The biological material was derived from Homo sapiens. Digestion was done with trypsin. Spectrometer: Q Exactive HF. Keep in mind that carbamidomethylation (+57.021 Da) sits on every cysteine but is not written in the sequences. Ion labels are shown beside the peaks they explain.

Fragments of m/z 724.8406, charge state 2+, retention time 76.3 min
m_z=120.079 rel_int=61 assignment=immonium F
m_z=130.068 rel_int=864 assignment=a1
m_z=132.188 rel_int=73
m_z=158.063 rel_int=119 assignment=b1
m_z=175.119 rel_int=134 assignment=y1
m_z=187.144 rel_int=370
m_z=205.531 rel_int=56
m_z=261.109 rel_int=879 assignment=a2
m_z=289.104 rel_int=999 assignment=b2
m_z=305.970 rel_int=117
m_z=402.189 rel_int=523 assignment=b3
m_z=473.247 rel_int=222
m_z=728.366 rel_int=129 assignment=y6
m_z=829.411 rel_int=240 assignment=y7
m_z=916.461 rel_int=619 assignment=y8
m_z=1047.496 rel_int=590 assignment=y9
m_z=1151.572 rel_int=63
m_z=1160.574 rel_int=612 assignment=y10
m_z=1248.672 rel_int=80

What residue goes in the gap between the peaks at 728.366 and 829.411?
The interval measures 101.045 and matches threonine (T), residue mass 101.048.

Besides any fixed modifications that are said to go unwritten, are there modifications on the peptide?
Reportable modification: yes; an acetaldehyde adduct on the N-terminus.

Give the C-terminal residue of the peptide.
Arginine (R).

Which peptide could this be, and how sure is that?
(+26.02)-MMLMSTATAFYR, 85%; alternatively none of these, 15%

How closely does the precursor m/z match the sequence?
Since the calculated m/z is 724.8404, the error works out to +0.3 ppm.

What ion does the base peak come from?
You are looking at b2 at m/z 289.104, which corresponds to the first 2 residues (MM), charge 1+.

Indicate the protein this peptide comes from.
Microsomal glutathione S-transferase 1 (MGST1, P10620), residues 27 to 38.

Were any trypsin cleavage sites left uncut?
None.